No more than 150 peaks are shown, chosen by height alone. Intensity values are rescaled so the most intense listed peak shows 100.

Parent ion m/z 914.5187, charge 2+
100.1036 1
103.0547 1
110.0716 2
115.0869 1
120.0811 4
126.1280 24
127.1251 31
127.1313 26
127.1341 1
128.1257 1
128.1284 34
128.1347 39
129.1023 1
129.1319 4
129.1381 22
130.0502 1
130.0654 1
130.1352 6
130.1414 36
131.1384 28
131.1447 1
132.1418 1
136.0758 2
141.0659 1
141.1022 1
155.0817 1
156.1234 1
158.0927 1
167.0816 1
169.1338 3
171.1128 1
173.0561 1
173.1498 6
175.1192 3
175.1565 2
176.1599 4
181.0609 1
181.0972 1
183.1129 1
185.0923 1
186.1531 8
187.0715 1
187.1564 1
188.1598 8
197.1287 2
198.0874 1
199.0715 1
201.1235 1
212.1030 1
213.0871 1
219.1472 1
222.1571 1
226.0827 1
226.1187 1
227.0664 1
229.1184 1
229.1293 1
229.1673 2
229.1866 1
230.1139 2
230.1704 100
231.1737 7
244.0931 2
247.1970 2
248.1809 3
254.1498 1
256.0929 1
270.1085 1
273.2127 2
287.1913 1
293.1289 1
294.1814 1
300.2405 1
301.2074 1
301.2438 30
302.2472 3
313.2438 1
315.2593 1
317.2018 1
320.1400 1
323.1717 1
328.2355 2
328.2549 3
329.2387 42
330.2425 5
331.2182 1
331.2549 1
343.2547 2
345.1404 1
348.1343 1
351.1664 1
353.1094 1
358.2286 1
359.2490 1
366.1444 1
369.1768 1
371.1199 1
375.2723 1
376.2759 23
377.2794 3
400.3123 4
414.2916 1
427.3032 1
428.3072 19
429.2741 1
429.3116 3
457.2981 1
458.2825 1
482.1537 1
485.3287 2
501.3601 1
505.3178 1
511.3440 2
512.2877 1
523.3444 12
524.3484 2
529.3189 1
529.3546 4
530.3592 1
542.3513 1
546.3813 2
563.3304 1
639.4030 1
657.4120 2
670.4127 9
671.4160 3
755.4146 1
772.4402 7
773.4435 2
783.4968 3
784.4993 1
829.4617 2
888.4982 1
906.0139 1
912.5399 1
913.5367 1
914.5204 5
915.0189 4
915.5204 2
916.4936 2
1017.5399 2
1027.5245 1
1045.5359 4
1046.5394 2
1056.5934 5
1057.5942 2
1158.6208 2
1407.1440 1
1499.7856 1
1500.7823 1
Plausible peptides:
  (tmt)-VVTQDGSEIFFK(tmt)	0.99
PTMs: a TMT 6/10/11-plex tag on the N-terminus and a TMT 6/10/11-plex tag on K12 | Calculated monoisotopic mass: 1827.0184 Da | Residues the ladder does not order: none
Labelled peaks: [(120.0811, "immonium F"), (126.1280, "reporter"), (127.1251, "reporter"), (127.1313, "reporter"), (127.1341, "reporter"), (128.1257, "reporter"), (128.1284, "reporter"), (128.1347, "reporter"), (129.1319, "reporter"), (129.1381, "reporter"), (130.1352, "reporter"), (130.1414, "reporter"), (131.1384, "reporter"), (131.1447, "reporter"), (132.1418, "reporter M+1"), (173.0561, "internal DG"), (183.1129, "internal VT-H2O"), (201.1235, "internal VT"), (212.1030, "internal TQ-H2O"), (230.1139, "internal TQ"), (230.1704, "tag ion"), (231.1737, "tag ion M+1"), (244.0931, "internal QD"), (301.2438, "a1"), (302.2472, "a1 M+1"), (329.2387, "b1"), (330.2425, "b1 M+1"), (345.1404, "internal TQD"), (359.2490, "y1-NH3"), (376.2759, "y1"), (377.2794, "y1 M+1"), (400.3123, "a2"), (428.3072, "b2"), (429.3116, "b2 M+1"), (501.3601, "a3"), (511.3440, "b3-H2O"), (523.3444, "y2"), (524.3484, "y2 M+1"), (529.3546, "b3"), (530.3592, "b3 M+1"), (639.4030, "b4-H2O"), (657.4120, "b4"), (670.4127, "y3"), (671.4160, "y3 M+1"), (755.4146, "b5-NH3"), (772.4402, "b5"), (773.4435, "b5 M+1"), (783.4968, "y4"), (784.4993, "y4 M+1"), (829.4617, "b6"), (888.4982, "a7"), (912.5399, "y5"), (913.5367, "y5 M+1"), (914.5204, "parent(2+)"), (915.0189, "parent(2+) M+1"), (915.5204, "parent(2+) M+2"), (916.4936, "b7"), (1017.5399, "a8"), (1027.5245, "b8-H2O"), (1045.5359, "b8"), (1046.5394, "b8 M+1"), (1056.5934, "y7"), (1057.5942, "y7 M+1"), (1158.6208, "b9"), (1499.7856, "y11"), (1500.7823, "y11 M+1")]

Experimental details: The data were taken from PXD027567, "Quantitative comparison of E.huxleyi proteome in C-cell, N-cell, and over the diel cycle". Organism: Emiliania huxleyi. Quantitative TMT proteomics of whole-cell Emiliania huxleyi proteome over a 24 hour light/dark cycle, and comparing calcifying C-cells with non-calcifying N-cells. The design samples time points across the diel cycle. Digested with trypsin. Measured on Q Exactive HF (HCD).